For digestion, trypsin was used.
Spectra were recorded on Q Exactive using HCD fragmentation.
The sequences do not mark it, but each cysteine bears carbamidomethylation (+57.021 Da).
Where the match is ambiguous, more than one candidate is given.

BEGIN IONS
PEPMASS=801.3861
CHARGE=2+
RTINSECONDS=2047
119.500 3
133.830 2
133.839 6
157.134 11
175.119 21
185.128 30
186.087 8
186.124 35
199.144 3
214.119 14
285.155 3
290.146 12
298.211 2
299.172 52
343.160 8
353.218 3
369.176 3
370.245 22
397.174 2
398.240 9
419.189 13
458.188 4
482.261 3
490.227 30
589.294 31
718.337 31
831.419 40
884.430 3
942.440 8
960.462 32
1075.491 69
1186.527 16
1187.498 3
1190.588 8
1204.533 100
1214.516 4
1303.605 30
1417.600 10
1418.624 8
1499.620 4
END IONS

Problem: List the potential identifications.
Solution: LANVEDELEVAEDR, very high

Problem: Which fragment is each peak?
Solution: 175.12 y1, 290.15 y2, 419.19 y3, 490.23 y4, 589.29 y5, 718.34 y6, 831.42 y7, 960.46 y8, 1075.49 y9, 1204.53 y10, 1303.61 y11, 185.13 b2, 299.17 b3, 398.24 b4, 884.43 b8, 1186.53 y10-18, 1187.50 y10-17, 157.13 a2, 370.25 a4, 186.09 internal AN, 186.12 internal NV-28, 214.12 internal NV, 285.16 internal ANV, 343.16 internal NVE, 458.19 internal NVED

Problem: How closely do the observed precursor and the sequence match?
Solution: Theory gives m/z 801.3863; the error is then -0.2 ppm.

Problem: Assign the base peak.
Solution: m/z 1204.533: y10, the last 10 residues (EDELEVAEDR), charge 1+.

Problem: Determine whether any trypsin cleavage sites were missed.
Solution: There are none.

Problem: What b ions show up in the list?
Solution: b2, b3, b4 and b8.